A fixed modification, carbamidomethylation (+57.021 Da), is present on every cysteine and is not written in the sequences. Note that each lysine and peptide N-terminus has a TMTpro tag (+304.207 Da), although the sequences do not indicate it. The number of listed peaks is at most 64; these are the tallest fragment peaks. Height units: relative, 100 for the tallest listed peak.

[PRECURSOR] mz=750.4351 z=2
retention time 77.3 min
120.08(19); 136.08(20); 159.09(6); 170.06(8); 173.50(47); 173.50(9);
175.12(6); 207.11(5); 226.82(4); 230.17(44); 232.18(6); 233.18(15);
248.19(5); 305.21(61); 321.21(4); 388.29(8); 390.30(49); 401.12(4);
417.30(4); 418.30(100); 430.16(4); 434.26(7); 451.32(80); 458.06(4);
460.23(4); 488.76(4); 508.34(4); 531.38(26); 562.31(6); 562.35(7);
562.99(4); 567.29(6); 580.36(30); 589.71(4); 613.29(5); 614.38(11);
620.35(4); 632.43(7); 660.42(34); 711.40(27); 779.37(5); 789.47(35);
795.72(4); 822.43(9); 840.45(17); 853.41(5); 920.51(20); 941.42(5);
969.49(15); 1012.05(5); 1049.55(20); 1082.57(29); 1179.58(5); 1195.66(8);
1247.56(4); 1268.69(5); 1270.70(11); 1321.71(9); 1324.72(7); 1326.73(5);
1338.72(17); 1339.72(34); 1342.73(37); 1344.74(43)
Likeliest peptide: ILEEMEK [50%]; alternatively LLEEMEK [50%]
Measured neutral mass: 1498.856 Da
Peaks accounted for (best match):
120.08(19) (?); 136.08(20) (?); 159.09(6) (?); 170.06(8) (?); 173.50(47) (?); 173.50(9) (?);
175.12(6) (?); 207.11(5) (?); 226.82(4) (?); 230.17(44) (?); 232.18(6) (?); 233.18(15) (?);
248.19(5) (?); 305.21(61) (intact tag); 321.21(4) (?); 388.29(8) (?); 390.30(49) (a1); 401.12(4) (?);
417.30(4) (?); 418.30(100) (b1); 430.16(4) (?); 434.26(7) (?); 451.32(80) (y1); 458.06(4) (?);
460.23(4) (?); 488.76(4) (?); 508.34(4) (?); 531.38(26) (b2); 562.31(6) (?); 562.35(7) (y2-H2O);
562.99(4) (?); 567.29(6) (?); 580.36(30) (y2); 589.71(4) (?); 613.29(5) (?); 614.38(11) (?);
620.35(4) (?); 632.43(7) (a3); 660.42(34) (b3); 711.40(27) (y3); 779.37(5) (?); 789.47(35) (b4);
795.72(4) (?); 822.43(9) (y4-H2O); 840.45(17) (y4); 853.41(5) (?); 920.51(20) (b5); 941.42(5) (?);
969.49(15) (y5); 1012.05(5) (?); 1049.55(20) (b6); 1082.57(29) (y6); 1179.58(5) (?); 1195.66(8) (?);
1247.56(4) (?); 1268.69(5) (?); 1270.70(11) (?); 1321.71(9) (?); 1324.72(7) (?); 1326.73(5) (?);
1338.72(17) (?); 1339.72(34) (?); 1342.73(37) (?); 1344.74(43) (?)

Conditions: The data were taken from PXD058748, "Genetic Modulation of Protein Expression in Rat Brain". The sample comes from Rattus norvegicus. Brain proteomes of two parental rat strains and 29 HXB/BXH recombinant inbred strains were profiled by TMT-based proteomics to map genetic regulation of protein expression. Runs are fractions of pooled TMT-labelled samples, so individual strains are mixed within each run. Experimental condition: material: whole brain. The proteins were cleaved with trypsin. Fragment spectra were generated by HCD and measured on Orbitrap Fusion.